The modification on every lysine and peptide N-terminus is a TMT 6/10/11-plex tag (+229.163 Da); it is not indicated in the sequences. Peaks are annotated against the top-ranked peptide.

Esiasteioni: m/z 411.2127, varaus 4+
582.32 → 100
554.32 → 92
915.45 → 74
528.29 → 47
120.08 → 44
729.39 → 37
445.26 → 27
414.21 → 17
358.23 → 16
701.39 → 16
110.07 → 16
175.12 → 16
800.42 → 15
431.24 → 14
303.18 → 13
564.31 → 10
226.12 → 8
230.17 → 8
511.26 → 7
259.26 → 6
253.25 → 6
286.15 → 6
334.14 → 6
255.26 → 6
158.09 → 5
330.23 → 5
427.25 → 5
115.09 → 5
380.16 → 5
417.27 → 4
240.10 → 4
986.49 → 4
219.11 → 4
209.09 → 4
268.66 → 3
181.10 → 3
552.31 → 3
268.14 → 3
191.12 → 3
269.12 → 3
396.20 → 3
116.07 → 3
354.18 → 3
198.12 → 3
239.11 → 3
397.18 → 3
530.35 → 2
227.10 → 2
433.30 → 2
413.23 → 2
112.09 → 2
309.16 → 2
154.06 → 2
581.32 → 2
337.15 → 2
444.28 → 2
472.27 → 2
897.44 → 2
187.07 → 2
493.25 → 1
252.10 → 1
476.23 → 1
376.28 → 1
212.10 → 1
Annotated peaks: 175.12 = y1 | 303.18 = y2 | 431.24 = y3 | 528.29 = y4 | 358.23 = b1 | 445.26 = b2 | 582.32 = b3 | 729.39 = b4 | 800.42 = b5 | 915.45 = b6 | 986.49 = b7 | 158.09 = y1-NH3 | 286.15 = y2-NH3 | 413.23 = y3-H2O | 414.21 = y3-NH3 | 511.26 = y4-NH3 | 427.25 = b2-H2O | 564.31 = b3-H2O | 897.44 = b6-H2O | 330.23 = a1 | 417.27 = a2 | 554.32 = a3 | 701.39 = a4 | 187.07 = internal AD | 191.12 = internal FA-CO | 198.12 = internal QP-CO | 219.11 = internal FA | 226.12 = internal QP | 334.14 = internal FAD | 354.18 = internal QPQ | 110.07 = Imm-H | 112.09 = Imm-R-NH3 | 120.08 = Imm-F | 230.17 = whole tag
Leading candidate: QSHFADAQPQQR - very high, 99%
Modified residues: only the fixed ones | Molecular formula: C67[13C]4H109N22[15N]O22 | Calculated monoisotopic mass: 1640.8222 Da | Precursor error: -0.3 ppm | Intensity explained: 88% | Cleavages seen: 11 of 11 | Residues the ladder does not order: none

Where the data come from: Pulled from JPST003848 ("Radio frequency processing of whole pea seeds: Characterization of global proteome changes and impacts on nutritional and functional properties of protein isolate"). Source species: Lathyrus oleraceus subsp. oleraceus. Sample details: material: seed protein isolate. Enzyme: trypsin. What were the spectra measured on? Q Exactive.